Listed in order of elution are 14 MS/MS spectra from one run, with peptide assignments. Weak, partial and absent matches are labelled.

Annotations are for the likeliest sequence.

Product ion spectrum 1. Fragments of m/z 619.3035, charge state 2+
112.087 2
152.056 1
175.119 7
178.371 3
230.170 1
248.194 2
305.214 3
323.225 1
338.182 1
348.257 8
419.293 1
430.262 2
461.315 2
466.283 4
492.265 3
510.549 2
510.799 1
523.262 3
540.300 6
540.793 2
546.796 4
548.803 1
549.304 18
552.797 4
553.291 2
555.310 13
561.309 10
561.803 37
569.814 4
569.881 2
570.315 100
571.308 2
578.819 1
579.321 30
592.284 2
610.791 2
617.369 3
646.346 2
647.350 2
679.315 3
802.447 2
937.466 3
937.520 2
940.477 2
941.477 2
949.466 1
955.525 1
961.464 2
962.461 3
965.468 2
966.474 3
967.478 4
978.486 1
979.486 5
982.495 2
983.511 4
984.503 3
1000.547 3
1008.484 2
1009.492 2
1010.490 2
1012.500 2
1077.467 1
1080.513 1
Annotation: 175.12 (y1), 338.18 (y2), 523.26 (y4), 461.32 (b1), 592.28 (y5-H3PO4), 679.32 (y6-H3PO4), 617.37 (b3-H3PO4), 802.45 (b5-H3PO4), 570.32 (precursor-H3PO4++), 610.79 (precursor-NH3++), 112.09 (Imm-R-NH3), 305.21 (cleaved tag)
Proposed peptide: (+304.21)-RSS(+79.97)ANYR
ID confidence: favoured
Runners-up: (+304.21)-RS(+79.97)SANYR (outside chance)
Too few site-determining ions to place the modification firmly.

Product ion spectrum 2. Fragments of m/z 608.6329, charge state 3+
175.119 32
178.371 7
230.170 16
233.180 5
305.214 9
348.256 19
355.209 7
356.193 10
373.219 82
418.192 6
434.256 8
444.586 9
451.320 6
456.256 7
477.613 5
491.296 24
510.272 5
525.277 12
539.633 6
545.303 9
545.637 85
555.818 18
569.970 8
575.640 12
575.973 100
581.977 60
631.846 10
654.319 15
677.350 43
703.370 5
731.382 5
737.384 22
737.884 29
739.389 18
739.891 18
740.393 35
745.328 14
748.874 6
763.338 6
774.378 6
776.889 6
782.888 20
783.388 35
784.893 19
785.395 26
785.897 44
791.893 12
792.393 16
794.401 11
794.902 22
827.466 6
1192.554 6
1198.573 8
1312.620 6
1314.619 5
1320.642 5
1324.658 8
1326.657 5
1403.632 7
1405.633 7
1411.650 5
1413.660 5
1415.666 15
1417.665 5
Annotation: 175.12 (y1), 373.22 (y3), 434.26 (b1), 491.30 (b3++), 555.82 (b4++), 355.21 (y3-H2O), 356.19 (y3-NH3), 456.26 (y4-H3PO4), 745.33 (y6-H3PO4), 677.35 (b6-H3PO4++), 575.97 (precursor-H3PO4+++), 305.21 (cleaved tag)
Proposed peptide: (+304.21)-EK(+304.21)DEC(+57.02)T(+79.97)PTR
ID confidence: secure
Mods: a TMTpro tag on the N-terminus, a TMTpro tag on K2, carbamidomethylation on C5 and phosphorylation on T6; Bonds covered: 5 of 8

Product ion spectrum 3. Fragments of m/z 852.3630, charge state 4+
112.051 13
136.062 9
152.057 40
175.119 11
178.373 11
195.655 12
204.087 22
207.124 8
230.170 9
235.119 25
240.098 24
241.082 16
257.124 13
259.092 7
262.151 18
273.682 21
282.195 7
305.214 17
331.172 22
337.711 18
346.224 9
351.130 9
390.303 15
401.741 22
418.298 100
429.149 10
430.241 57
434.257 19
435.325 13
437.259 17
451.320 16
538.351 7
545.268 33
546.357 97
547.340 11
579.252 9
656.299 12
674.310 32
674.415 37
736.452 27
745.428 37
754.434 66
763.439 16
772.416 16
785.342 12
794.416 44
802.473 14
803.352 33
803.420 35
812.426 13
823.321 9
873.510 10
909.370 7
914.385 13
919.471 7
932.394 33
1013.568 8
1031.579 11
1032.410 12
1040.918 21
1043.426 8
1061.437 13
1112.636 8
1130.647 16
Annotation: 175.12 (y1), 262.15 (y2), 429.15 (y3), 418.30 (b1), 546.36 (b2), 674.42 (b3), 802.47 (b4), 873.51 (b5), 1031.58 (b7), 1130.65 (b8), 919.47 (b14++), 331.17 (y3-H3PO4), 430.24 (y4-H3PO4), 545.27 (y5-H3PO4), 674.31 (y6-H3PO4), 803.35 (y7-H3PO4), 932.39 (y8-H3PO4), 1061.44 (y9-H3PO4), 1013.57 (b7-H2O), 1112.64 (b8-H2O), 390.30 (a1), 207.12 (internal PH-CO), 235.12 (internal PH), 241.08 (internal EE-H2O), 257.12 (internal QQ), 259.09 (internal EE), 579.25 (internal PHSQE), 305.21 (cleaved tag)
Proposed peptide: (+304.21)-IQQQAGTVPHSQEEDS(+79.97)QEEEEDVS(+79.97)SR
ID confidence: favoured
Runners-up: (+304.21)-IQQQAGTVPHS(+79.97)QEEDSQEEEEDVS(+79.97)SR (outside chance)
Too few site-determining ions to place the modification firmly.

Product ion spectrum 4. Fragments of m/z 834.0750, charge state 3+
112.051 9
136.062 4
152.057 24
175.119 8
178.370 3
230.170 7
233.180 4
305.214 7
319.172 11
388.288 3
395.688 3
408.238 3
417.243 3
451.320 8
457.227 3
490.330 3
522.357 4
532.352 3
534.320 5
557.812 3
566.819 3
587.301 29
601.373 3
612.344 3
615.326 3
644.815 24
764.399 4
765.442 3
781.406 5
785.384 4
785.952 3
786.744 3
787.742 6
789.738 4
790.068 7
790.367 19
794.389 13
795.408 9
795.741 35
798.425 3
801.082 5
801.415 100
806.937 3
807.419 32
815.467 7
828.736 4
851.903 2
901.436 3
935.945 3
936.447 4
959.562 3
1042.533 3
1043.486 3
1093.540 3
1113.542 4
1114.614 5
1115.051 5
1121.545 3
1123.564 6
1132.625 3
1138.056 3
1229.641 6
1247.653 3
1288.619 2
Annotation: 175.12 (y1), 319.17 (y3), 790.37 (y8), 395.69 (y8++), 587.30 (y11++), 1288.62 (y12), 644.82 (y12++), 794.39 (y15++), 851.90 (y16++), 901.44 (y17++), 532.35 (b2), 798.43 (b4), 457.23 (b5++), 1043.49 (y10-NH3), 785.38 (y15-H2O++), 935.95 (y18-H3PO4++), 601.37 (b3-H3PO4), 815.47 (b5-H3PO4), 408.24 (b5-H3PO4++), 1114.61 (b8-H3PO4), 557.81 (b8-H3PO4++), 1229.64 (b9-H3PO4), 615.33 (b9-H3PO4++), 806.94 (b12-H3PO4++), 1042.53 (b17-H3PO4++), 801.42 (precursor-H3PO4+++), 305.21 (cleaved tag), 936.45 (y18-H3PO4++ isotope)
Proposed peptide: (+304.21)-ARS(+79.97)VDALDDINRPGSTESGR
ID confidence: probable
Mods: a TMTpro tag on the N-terminus and phosphorylation on S3; Bonds covered: 9 of 19

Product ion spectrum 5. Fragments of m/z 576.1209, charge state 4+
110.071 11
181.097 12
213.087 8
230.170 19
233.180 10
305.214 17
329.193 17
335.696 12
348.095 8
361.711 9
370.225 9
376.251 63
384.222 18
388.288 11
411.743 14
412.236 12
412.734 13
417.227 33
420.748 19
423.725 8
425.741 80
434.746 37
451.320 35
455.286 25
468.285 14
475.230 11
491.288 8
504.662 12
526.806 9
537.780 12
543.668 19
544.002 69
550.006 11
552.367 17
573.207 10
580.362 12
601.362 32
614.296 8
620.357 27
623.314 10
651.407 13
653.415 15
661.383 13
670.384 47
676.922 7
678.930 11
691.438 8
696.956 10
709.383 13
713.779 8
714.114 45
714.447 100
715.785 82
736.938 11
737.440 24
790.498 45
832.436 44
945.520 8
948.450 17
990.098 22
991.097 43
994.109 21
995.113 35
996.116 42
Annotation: 451.32 (y1), 580.36 (y2), 790.50 (y4), 696.96 (y7++), 455.29 (b3++), 504.66 (b6+++), 305.21 (cleaved tag)
Proposed peptide: (+304.21)-GK(+304.21)DIGK(+304.21)PIEK(+304.21)
ID confidence: probable
Mods: a TMTpro tag on the N-terminus, a TMTpro tag on K2, a TMTpro tag on K6 and a TMTpro tag on K10; Bonds covered: 4 of 9

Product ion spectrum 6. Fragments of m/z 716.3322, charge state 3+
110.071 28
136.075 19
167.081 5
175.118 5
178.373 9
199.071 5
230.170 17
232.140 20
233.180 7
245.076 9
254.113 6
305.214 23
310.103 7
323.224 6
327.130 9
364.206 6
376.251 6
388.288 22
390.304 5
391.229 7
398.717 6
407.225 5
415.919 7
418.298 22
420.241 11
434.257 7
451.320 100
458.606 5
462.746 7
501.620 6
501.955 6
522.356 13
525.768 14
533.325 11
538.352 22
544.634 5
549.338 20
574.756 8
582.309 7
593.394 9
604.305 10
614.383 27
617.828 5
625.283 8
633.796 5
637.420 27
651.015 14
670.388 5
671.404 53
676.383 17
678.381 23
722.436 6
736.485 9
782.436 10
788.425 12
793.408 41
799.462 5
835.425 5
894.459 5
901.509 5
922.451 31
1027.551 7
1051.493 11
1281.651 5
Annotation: 175.12 (y1), 232.14 (y2), 604.31 (y6), 788.43 (y8), 901.51 (y9), 420.24 (b1), 533.33 (b2), 670.39 (b3), 364.21 (b4++), 1027.55 (y11-H3PO4), 398.72 (b5-H3PO4++), 462.75 (b6-H3PO4++), 574.76 (b8-H3PO4++), 110.07 (Imm-H), 305.21 (cleaved tag)
Proposed peptide: (+304.21)-DLHGS(+79.97)QGS(+79.97)LALSVADGR
ID confidence: secure
Mods: a TMTpro tag on the N-terminus, phosphorylation on S5 and phosphorylation on S8; Bonds covered: 9 of 16
Probable second peptide in the scan: (+304.21)-LMEDEET(+79.97)DQGYK(+304.21) (3+, m/z 716.00): 451.32 (y1), 549.34 (b2), 614.38 (y2), 671.40 (y3), 678.38 (b3), 793.41 (b4), 799.46 (y4), 922.45 (b5), 1051.49 (b6)

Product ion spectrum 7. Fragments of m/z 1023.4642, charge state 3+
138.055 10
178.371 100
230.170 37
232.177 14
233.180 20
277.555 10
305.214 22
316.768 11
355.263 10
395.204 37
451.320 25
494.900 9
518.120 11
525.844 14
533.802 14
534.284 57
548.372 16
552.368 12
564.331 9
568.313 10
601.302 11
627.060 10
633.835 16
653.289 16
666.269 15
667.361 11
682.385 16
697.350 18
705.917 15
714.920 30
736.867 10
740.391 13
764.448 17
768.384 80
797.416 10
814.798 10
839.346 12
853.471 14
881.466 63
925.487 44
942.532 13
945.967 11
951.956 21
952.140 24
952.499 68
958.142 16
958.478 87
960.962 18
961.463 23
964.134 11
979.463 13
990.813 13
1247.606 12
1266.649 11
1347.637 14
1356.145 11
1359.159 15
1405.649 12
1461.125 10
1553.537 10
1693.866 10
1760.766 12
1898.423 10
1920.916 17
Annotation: 682.39 (y3), 797.42 (y4), 533.80 (y6++), 534.28 (b3), 697.35 (b4), 768.38 (b5), 881.47 (b6), 952.50 (b7), 568.31 (y7-H3PO4++), 1266.65 (y8-H3PO4), 633.84 (y8-H3PO4++), 740.39 (a5), 853.47 (a6), 990.81 (precursor-H3PO4+++), 305.21 (cleaved tag)
Proposed peptide: (+304.21)-GGDYALAPGS(+79.97)QSSEMS(+79.97)LRDC(+57.02)K(+304.21)A
ID confidence: uncertain
Runners-up: (+304.21)-GGDYALAPGSQS(+79.97)SEMS(+79.97)LRDC(+57.02)K(+304.21)A (outside chance); (+304.21)-GGDYALAPGSQSS(+79.97)EMS(+79.97)LRDC(+57.02)K(+304.21)A (outside chance)
Too few site-determining ions to place the modification firmly.

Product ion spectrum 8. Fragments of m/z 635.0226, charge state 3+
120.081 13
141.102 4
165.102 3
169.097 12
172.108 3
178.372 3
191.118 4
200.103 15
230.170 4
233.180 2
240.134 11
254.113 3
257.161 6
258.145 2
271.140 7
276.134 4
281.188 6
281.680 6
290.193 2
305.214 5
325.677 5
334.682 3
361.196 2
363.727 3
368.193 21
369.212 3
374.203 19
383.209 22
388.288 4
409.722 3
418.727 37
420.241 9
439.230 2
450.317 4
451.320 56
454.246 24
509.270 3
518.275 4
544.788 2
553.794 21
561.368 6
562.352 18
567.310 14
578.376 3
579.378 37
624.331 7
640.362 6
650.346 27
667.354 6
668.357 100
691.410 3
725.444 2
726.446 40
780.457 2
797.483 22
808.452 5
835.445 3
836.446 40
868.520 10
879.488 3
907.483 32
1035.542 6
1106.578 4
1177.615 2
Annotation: 451.32 (y1), 579.38 (y2), 290.19 (y2++), 726.45 (y3), 363.73 (y3++), 797.48 (y4), 868.52 (y5), 420.24 (b1), 567.31 (b2), 668.36 (b3), 836.45 (b5), 907.48 (b6), 1035.54 (b7), 1106.58 (b8), 1177.62 (b9), 561.37 (y2-H2O), 562.35 (y2-NH3), 281.68 (y2-NH3++), 780.46 (y4-NH3), 650.35 (b3-H2O), 640.36 (a3), 808.45 (a5), 879.49 (a6), 141.10 (internal PA-CO), 169.10 (internal PA), 172.11 (internal AQ-CO), 200.10 (internal AQ), 240.13 (internal PAA), 271.14 (internal AAQ), 276.13 (internal FQ), 368.19 (internal PAAQ), 439.23 (internal PAAQA), 120.08 (Imm-F), 305.21 (cleaved tag)
Proposed peptide: (+304.21)-DFTPAAQAAFQK(+304.21)
ID confidence: secure
Mods: a TMTpro tag on the N-terminus and a TMTpro tag on K12; Bonds covered: 10 of 11

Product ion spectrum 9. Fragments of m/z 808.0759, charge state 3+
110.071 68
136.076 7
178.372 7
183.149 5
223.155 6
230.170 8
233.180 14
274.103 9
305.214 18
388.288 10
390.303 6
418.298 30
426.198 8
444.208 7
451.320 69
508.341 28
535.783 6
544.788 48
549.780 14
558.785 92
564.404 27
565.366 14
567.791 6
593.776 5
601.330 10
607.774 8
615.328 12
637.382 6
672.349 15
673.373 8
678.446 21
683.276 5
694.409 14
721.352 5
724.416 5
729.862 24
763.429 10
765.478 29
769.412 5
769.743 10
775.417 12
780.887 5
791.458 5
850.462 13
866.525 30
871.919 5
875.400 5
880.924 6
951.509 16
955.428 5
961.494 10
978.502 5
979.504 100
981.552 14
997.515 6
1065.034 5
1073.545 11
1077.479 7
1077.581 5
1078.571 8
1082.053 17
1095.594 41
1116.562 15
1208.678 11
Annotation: 451.32 (y1), 564.40 (y2), 678.45 (y3), 765.48 (y4), 866.53 (y5), 981.55 (y6), 1095.59 (y7), 1208.68 (y8), 673.37 (y9++), 418.30 (b1), 565.37 (b2), 694.41 (b3), 1077.48 (b6), 607.77 (b7++), 1077.58 (y7-H2O), 1078.57 (y7-NH3), 763.43 (b4-H3PO4), 850.46 (b5-H3PO4), 979.50 (b6-H3PO4), 1116.56 (b7-H3PO4), 558.79 (b7-H3PO4++), 615.33 (b8-H3PO4++), 672.35 (b9-H3PO4++), 729.86 (b10-H3PO4++), 880.92 (b13-H3PO4++), 390.30 (a1), 775.42 (precursor-H3PO4+++), 444.21 (internal INDT), 110.07 (Imm-H), 305.21 (cleaved tag)
Proposed peptide: (+304.21)-LFES(+79.97)SEHINDTSNLK(+304.21)
ID confidence: favoured
Runners-up: (+304.21)-LFESS(+79.97)EHINDTSNLK(+304.21) (outside chance)
Too few site-determining ions to place the modification firmly.

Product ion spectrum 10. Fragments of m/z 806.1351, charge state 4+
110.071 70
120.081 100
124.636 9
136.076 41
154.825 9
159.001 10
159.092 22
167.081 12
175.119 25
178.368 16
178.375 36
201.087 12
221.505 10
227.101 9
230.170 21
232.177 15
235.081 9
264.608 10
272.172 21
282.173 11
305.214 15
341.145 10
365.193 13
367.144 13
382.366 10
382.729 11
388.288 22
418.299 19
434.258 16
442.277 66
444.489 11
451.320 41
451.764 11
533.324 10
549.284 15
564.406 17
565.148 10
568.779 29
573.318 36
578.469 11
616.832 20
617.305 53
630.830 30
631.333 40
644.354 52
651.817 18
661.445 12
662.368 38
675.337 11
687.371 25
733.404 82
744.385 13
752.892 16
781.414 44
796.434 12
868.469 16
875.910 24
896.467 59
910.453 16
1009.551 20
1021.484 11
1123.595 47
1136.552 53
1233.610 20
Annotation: 175.12 (y1), 442.28 (y4), 573.32 (y5), 644.35 (y6), 781.41 (y7), 910.45 (y8), 1136.55 (y10), 568.78 (y10++), 1233.61 (y11), 617.31 (y11++), 434.26 (b1), 549.28 (b2), 662.37 (b3), 733.40 (b4), 896.47 (b5), 1009.55 (b6), 1123.60 (b7), 630.83 (b8++), 687.37 (b9++), 752.89 (b10++), 1021.48 (y9-H2O), 651.82 (y12-H3PO4++), 875.91 (y16-H3PO4++), 744.39 (b10-NH3++), 868.47 (a5), 227.10 (internal PE), 365.19 (internal LNH), 110.07 (Imm-H), 136.08 (Imm-Y), 305.21 (cleaved tag), 631.33 (b8++ isotope)
Proposed peptide: (+304.21)-EDLAYLNHIMVSMS(+79.97)PPEEHAMPIGR
ID confidence: probable
Mods: a TMTpro tag on the N-terminus and phosphorylation on S14; Bonds covered: 18 of 24

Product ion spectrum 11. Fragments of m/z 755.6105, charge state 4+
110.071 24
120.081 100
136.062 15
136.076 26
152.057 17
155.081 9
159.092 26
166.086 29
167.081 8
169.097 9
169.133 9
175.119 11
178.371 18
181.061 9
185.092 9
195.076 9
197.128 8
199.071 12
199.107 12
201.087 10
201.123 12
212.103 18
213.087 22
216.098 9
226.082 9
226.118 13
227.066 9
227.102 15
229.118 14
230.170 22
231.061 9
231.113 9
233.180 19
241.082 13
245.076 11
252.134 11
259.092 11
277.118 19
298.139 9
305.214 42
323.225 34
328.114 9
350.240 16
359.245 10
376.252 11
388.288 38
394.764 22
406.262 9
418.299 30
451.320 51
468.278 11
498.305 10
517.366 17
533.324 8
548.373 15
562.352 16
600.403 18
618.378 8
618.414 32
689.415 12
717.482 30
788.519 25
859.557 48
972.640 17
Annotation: 166.09 (y1), 418.30 (b1), 517.37 (b2), 618.41 (b3), 717.48 (b4), 788.52 (b5), 859.56 (b6), 972.64 (b7), 277.12 (y2-H2O), 600.40 (b3-H2O), 120.08 (Imm-F), 305.21 (cleaved tag)
Proposed peptide: (+304.21)-IVTVAAISQDSNPAT(+79.97)PNVSTNMEEF
ID confidence: outside chance
Runners-up: (+304.21)-IVTVAAIS(+79.97)QDSNPATPNVSTNMEEF (outside chance); (+304.21)-IVTVAAISQDSNPATPNVS(+79.97)TNMEEF (outside chance); (+304.21)-IVTVAAISQDS(+79.97)NPATPNVSTNMEEF (outside chance)
Too few site-determining ions to place the modification firmly.

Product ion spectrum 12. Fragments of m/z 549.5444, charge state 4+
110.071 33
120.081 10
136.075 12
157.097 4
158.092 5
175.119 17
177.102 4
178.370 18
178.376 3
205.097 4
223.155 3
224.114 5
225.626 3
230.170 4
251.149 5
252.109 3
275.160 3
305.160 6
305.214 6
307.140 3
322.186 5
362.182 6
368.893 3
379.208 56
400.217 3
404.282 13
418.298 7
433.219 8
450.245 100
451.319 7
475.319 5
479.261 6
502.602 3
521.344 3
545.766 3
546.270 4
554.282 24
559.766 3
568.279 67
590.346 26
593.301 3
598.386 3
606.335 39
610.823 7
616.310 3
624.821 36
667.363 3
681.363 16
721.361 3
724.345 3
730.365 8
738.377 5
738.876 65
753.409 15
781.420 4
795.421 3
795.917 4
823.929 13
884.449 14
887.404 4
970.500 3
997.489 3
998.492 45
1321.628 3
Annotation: 175.12 (y1), 322.19 (y2), 379.21 (y3), 450.25 (y4), 225.63 (y4++), 275.16 (y5++), 606.34 (y6), 404.28 (b1), 475.32 (b2), 590.35 (b3), 753.41 (b4), 884.45 (b5), 998.49 (b6), 568.28 (b7++), 624.82 (b8++), 681.36 (b9++), 738.88 (b10++), 795.42 (b11++), 823.93 (b12++), 158.09 (y1-NH3), 305.16 (y2-NH3), 362.18 (y3-NH3), 433.22 (y4-NH3), 559.77 (b7-NH3++), 616.31 (b8-NH3++), 730.37 (b10-NH3++), 970.50 (a6), 157.10 (internal GV), 177.10 (internal GF-CO), 205.10 (internal GF), 223.16 (internal HL-CO), 224.11 (internal NH-CO), 251.15 (internal HL), 252.11 (internal NH), 479.26 (internal HLID), 110.07 (Imm-H), 120.08 (Imm-F), 136.08 (Imm-Y), 305.21 (cleaved tag), 795.92 (b11++ isotope)
Proposed peptide: (+304.21)-VADYMNHLIDIGVAGFR
ID confidence: secure
Mods: a TMTpro tag on the N-terminus; Bonds covered: 16 of 16

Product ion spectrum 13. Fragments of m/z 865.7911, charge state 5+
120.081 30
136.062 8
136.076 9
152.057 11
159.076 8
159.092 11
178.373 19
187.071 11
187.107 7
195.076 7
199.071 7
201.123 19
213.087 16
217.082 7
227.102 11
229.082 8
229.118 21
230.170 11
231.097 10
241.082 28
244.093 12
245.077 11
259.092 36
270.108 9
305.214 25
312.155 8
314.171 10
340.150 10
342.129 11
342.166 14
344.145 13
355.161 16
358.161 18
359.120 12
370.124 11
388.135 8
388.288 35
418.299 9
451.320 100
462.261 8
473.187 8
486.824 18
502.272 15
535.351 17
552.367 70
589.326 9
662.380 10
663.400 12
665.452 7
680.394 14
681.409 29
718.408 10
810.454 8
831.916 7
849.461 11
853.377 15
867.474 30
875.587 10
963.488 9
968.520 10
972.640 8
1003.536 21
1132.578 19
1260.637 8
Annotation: 451.32 (y1), 552.37 (y2), 681.41 (y3), 810.45 (y4), 867.47 (y5), 968.52 (y6), 229.08 (b2), 342.17 (b3), 1003.54 (b6), 502.27 (b6++), 1132.58 (b7), 1260.64 (b8), 663.40 (y3-H2O), 849.46 (y5-H2O), 314.17 (a3), 340.15 (internal ELD-H2O), 344.15 (internal DID), 358.16 (internal ELD), 359.12 (internal DQD), 370.12 (internal EEE-H2O), 388.14 (internal EEE), 473.19 (internal DLED), 662.38 (internal DNK(+304.21)), 305.21 (cleaved tag)
Proposed peptide: (+42.01)-ADIDNK(+304.21)EQS(+79.97)ELDQDLEDVEEVEEEETGEETK(+304.21)
ID confidence: probable
Mods: acetylation on the N-terminus, a TMTpro tag on K6, phosphorylation on S9 and a TMTpro tag on K31; Bonds covered: 11 of 30

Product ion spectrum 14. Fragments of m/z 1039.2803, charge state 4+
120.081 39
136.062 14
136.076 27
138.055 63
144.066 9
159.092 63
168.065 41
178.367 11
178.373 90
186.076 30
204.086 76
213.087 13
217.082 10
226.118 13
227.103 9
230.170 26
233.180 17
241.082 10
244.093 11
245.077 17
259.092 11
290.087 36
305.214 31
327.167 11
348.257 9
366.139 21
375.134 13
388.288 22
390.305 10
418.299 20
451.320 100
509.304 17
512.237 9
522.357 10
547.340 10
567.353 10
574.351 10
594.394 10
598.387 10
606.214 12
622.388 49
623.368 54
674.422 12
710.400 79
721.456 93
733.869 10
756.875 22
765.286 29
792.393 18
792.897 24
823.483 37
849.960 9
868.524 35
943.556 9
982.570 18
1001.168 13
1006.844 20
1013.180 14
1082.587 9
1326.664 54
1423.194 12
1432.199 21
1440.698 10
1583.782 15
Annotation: 451.32 (y1), 623.37 (y3), 710.40 (y4), 823.48 (y5), 509.30 (b2), 622.39 (b3), 721.46 (b4), 868.52 (b5), 982.57 (b6), 1326.66 (b9), 1583.78 (b11), 594.39 (a3), 226.12 (internal PAG), 327.17 (internal PAGT), 375.13 (internal C(+57.02)DV), 120.08 (Imm-F), 136.08 (Imm-Y), 159.09 (Imm-W), 305.21 (cleaved tag)
Proposed peptide: (+304.21)-GFIVFNNDDWALSATLQTGLPAGTYC(+57.02)DVISGDK(+304.21)
ID confidence: probable
Mods: a TMTpro tag on the N-terminus, carbamidomethylation on C26 and a TMTpro tag on K33; Bonds covered: 11 of 32

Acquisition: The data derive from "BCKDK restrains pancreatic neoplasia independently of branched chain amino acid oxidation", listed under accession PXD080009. The biological source of the sample is Mus musculus. Mouse pancreas tissue from a KRAS G12D PanIN model was analysed to study the role of BCKDK and BCKDH complex loss in pancreatic neoplasia. Phosphopeptides were enriched and quantified with TMT 16-plex labelling. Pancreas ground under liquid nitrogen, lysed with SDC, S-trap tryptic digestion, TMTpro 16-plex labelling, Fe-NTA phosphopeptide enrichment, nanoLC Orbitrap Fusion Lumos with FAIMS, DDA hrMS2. Conditions of this sample: material: pancreas tissue; extract: phosphopeptide enrichment (Fe-NTA). Digestion enzyme: trypsin. Peptides were fragmented with HCD and the spectra were recorded on Orbitrap Fusion Lumos.